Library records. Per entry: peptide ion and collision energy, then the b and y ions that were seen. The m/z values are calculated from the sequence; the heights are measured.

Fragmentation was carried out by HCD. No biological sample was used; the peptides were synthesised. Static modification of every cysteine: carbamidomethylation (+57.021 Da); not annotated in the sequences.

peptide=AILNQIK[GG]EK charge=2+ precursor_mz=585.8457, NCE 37
147.113   80 <y(1)>, 185.128   690 <b(2)>, 276.155   120 <y(2)>, 298.213   80 <b(3)>, 380.222   10 <y(5) 2+>, 412.255   20 <b(4)>
437.243   20 <y(6) 2+>, 518.293   1000 <y(3)>, 540.314   30 <b(5)>, 631.377   550 <y(4)>, 759.436   270 <y(5)>, 873.479   660 <y(6)>
986.563   480 <y(7)>

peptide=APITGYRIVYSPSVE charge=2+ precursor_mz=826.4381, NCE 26
148.060   80 <y(1)>, 169.097   180 <b(2)>, 247.129   270 <y(2)>, 282.181   110 <b(3)>, 334.161   40 <y(3)>, 383.229   100 <b(4)>
431.214   1000 <y(4)>, 440.250   30 <b(5)>, 486.287   30 <b(9) 2+>, 518.246   360 <y(5)>, 567.819   50 <b(10) 2+>, 603.314   20 <b(6)>
611.335   130 <b(11) 2+>, 659.861   60 <b(12) 2+>, 681.309   70 <y(6)>, 703.377   250 <b(13) 2+>, 752.912   60 <b(14) 2+>, 759.415   40 <b(7)>
780.377   10 <y(7)>, 790.920   40 <y(14) 2+>, 872.499   60 <b(8)>, 971.567   250 <b(9)>, 1049.563   30 <y(9)>, 1134.631   370 <b(10)>
1212.626   30 <y(10)>, 1221.663   600 <b(11)>, 1269.647   110 <y(11)>, 1370.695   150 <y(12)>, 1405.747   120 <b(13)>, 1483.779   50 <y(13)>
1504.816   20 <b(14)>

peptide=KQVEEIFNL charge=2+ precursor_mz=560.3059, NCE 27
132.102   140 <y(1)>, 246.145   330 <y(2)>, 257.161   20 <b(2)>, 356.229   80 <b(3)>, 364.203   20 <b(6) 2+>, 393.213   90 <y(3)>
485.272   50 <b(4)>, 614.314   300 <b(5)>, 727.398   1000 <b(6)>, 874.467   560 <b(7)>, 988.510   240 <b(8)>

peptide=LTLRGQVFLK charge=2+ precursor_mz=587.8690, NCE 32
147.113   620 <y(1)>, 215.139   90 <b(2)>, 260.197   400 <y(2)>, 335.206   60 <b(6) 2+>, 384.740   100 <b(7) 2+>, 407.265   190 <y(3)>
458.274   80 <b(8) 2+>, 480.803   20 <y(8) 2+>, 484.324   40 <b(4)>, 506.334   20 <y(4)>, 531.327   20 <y(9) 2+>, 669.404   210 <b(6)>
691.414   50 <y(6)>, 768.473   730 <b(7)>, 915.541   1000 <b(8)>, 960.599   40 <y(8)>, 1028.625   550 <b(9)>, 1061.647   20 <y(9)>

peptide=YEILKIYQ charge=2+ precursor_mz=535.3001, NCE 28
293.113   940 <b(2)>, 406.197   210 <b(3)>, 423.224   80 <y(3)>, 519.281   40 <b(4)>, 647.376   390 <b(5)>, 664.403   230 <y(5)>
760.460   340 <b(6)>, 777.487   1000 <y(6)>, 906.529   220 <y(7)>

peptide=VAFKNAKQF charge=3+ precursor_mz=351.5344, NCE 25
166.086   250 <y(1)>, 171.113   170 <b(2)>, 294.145   100 <y(2)>, 368.211   280 <y(6) 2+>, 422.240   80 <y(3)>, 441.745   500 <y(7) 2+>
477.264   1000 <y(8) 2+>, 493.277   70 <y(4)>, 607.320   300 <y(5)>, 735.415   270 <y(6)>

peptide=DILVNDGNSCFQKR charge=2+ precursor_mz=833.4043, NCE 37
175.119   220 <y(1)>, 229.118   1000 <b(2)>, 303.214   80 <y(2)>, 342.202   290 <b(3)>, 431.272   50 <y(3)>, 498.738   60 <y(8) 2+>
556.251   20 <y(9) 2+>, 578.341   90 <y(4)>, 613.273   50 <y(10) 2+>, 662.807   10 <y(11) 2+>, 719.349   10 <y(12) 2+>, 738.372   60 <y(5)>
825.404   130 <y(6)>, 939.447   70 <y(7)>, 996.468   550 <y(8)>, 1111.495   190 <y(9)>, 1225.538   550 <y(10)>, 1324.606   210 <y(11)>
1437.690   20 <y(12)>

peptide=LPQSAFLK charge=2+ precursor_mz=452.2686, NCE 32
147.113   100 <y(1)>, 211.144   40 <b(2)>, 260.197   50 <y(2)>, 339.203   10 <b(3)>, 395.727   1000 <y(7) 2+>, 407.265   40 <y(3)>
478.302   30 <y(4)>, 565.334   210 <y(5)>, 644.340   60 <b(6)>, 693.393   240 <y(6)>, 790.446   230 <y(7)>